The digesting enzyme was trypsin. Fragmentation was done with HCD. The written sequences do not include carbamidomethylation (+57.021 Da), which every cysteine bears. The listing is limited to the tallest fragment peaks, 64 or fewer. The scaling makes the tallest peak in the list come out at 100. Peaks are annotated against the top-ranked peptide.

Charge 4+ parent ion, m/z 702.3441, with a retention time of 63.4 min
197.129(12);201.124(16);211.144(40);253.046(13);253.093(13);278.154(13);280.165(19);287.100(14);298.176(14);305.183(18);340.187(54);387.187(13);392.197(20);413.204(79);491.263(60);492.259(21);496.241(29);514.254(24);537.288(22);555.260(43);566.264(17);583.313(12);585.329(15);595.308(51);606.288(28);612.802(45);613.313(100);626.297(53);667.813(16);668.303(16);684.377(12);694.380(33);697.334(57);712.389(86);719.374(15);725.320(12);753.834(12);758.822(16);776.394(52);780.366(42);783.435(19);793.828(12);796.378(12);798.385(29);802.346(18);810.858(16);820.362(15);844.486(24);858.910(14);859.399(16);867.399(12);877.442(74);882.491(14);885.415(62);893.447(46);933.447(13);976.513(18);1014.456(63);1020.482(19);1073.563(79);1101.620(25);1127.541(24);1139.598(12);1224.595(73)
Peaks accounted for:
ion	m/z
y10	1073.563
y8	877.442
y4	491.263
y7	776.394
y5	606.288
y10++	537.288
PVT-H2O internal	280.165
y9	976.513
b14-NH3++	802.346
y3	305.183
b14++	810.858
y6	719.374
b3	287.100
PVT internal	298.176
TGLD internal	387.187
b15++	867.399
Call: NGDWQSIHTLSEHDLPVTGLDWGTK
Probability: 0.90
Lower-ranked matches: none found
Elemental formula: C124H184N34O41
Calculated mass: 2805.3358 Da
Mass error: +4.1 ppm
Explained intensity: 24%
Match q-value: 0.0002
Observed mass: 2805.347 Da
Probably mixed in: AVPSLDTVVPLESTAAYNMK (3+, m/z 702.70): y2 278.154, y3 392.197, y4 555.260, b6 583.313, y5 626.297, y6 697.334, y7 798.385, b9 882.491, y8 885.415, y9 1014.456, y10 1127.541, y11 1224.595